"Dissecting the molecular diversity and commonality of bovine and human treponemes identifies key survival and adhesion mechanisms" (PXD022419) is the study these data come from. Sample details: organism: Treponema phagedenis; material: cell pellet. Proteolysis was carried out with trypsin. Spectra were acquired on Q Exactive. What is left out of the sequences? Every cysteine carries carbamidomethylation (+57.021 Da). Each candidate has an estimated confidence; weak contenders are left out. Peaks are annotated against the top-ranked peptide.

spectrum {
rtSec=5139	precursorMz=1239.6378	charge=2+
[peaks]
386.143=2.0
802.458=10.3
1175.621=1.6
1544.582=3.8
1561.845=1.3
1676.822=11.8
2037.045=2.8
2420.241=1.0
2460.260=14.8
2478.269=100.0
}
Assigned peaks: 2478.27 -> precursor, 1676.82 -> b16, 802.46 -> y7, 2037.05 -> y18, 1561.85 -> y14
Putative peptide: EAAAVPQVETIVLSMDLPFAQAR and a sodium ion in place of a proton (+21.982 Da), position not fixed by the fragments
Chance of being right: 40%
Also possible: other (prob. 60%)